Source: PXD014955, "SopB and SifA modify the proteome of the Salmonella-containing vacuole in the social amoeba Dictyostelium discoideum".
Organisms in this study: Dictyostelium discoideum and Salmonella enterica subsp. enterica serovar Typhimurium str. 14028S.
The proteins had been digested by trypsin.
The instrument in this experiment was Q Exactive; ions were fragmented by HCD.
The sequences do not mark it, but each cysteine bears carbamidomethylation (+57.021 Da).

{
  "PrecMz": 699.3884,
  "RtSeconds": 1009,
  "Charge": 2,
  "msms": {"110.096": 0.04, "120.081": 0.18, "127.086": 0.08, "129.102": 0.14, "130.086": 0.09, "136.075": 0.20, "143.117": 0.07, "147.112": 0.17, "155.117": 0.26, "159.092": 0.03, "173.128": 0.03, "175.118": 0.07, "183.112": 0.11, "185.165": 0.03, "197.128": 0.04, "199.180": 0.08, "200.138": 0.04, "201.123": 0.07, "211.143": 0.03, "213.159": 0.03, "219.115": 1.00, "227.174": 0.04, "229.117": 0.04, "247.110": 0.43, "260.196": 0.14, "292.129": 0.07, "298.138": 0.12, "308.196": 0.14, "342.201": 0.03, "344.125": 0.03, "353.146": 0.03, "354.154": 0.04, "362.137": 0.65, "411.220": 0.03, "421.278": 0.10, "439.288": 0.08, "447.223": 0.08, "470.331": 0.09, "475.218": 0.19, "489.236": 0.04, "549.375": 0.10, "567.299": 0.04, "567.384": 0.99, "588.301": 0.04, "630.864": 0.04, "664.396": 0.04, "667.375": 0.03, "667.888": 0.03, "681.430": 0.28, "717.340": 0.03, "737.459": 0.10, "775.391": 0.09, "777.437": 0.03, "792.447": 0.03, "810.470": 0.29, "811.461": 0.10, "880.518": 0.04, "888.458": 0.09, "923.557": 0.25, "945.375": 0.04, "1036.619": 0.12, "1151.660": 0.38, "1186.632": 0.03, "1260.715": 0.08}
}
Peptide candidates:
- M(ox)VDLLENPPILK (confidence 99%)
Monoisotopic mass: 1396.7636 Da
Mass error: -1.0 ppm
Explained intensity: 72%
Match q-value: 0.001
Observed mass: 1396.762 Da
Fragment assignments:
y1-H2O	129.10
y1-NH3	130.09
y1	147.11
b2-CH4SO	183.11
int LL-CO	199.18
int DL-CO	201.12
int PI	211.14
a2	219.12
int LL	227.17
int DL	229.12
b2	247.11
y2	260.20
b3-CH4SO	298.14
int PPI	308.20
int DLL	342.20
b3-H2O	344.13
b3	362.14
b4-CH4SO	411.22
int PPIL	421.28
a4	447.22
y4	470.33
b4	475.22
y5	567.38
b5	588.30
y6-NH3	664.40
y6	681.43
b6	717.34
y7	810.47
y8	923.56
y10	1151.66